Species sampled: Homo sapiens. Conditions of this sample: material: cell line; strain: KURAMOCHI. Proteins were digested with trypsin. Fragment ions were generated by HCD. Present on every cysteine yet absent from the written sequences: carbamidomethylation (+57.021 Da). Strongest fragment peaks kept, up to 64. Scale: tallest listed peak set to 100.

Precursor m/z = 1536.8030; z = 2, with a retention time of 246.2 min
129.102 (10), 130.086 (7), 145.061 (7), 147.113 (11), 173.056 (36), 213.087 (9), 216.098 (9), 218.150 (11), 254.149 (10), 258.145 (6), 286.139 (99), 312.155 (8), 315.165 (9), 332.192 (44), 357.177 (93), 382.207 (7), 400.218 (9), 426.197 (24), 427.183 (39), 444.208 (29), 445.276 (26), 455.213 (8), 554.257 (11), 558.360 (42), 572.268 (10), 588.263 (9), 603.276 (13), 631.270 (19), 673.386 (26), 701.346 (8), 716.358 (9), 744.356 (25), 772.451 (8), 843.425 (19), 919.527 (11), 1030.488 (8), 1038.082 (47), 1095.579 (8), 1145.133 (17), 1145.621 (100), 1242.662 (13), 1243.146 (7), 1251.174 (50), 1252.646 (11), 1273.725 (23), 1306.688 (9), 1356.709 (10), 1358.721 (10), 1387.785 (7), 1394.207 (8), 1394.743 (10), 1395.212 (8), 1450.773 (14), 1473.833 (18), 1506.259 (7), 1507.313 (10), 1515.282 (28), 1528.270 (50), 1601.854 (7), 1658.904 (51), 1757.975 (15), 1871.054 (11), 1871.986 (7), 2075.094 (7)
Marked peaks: y1-18 (129.102), y1-17 (130.086), a1 (145.061), y1 (147.113), b1 (173.056), PD internal (213.087), SQ internal (216.098), y2 (218.150), a2 (258.145), b2 (286.139), PDV internal (312.155), y3-17 (315.165), y3 (332.192), b3 (357.177), LASQ internal (400.218), b4-18 (426.197), PDVD internal (427.183), b4 (444.208), y4 (445.276), b5-18 (554.257), y5 (558.360), b5 (572.268), PEFVD internal (588.263), PDVDGF internal (631.270), y6 (673.386), PEFVDI internal (701.346), y7 (772.451), y8 (919.527), y20^2+ (1038.082), y21^2+ (1095.579), y22^2+ (1145.133), y10 (1145.621), y24-17^2+ (1242.662), y24^2+ (1251.174), y11 (1273.725), y25-17^2+ (1306.688), y26^2+ (1358.721), y28^2+ (1450.773), y13 (1473.833), prec-17^2+ (1528.270), y16 (1658.904), y17 (1757.975), y18 (1871.054)
Candidate: (carb)-ELASQPDVDGFLVGGASLKPEFVDIINAK
Confidence: 99%
Other candidates: none in contention
Mass error: +3.2 ppm
Matched intensity: 83%
Source protein: Triosephosphate isomerase (TPI1, P60174)
Residues whose order the peaks leave open: P6-D7, G10-F11, G14-A16, S17-L18, P20-E21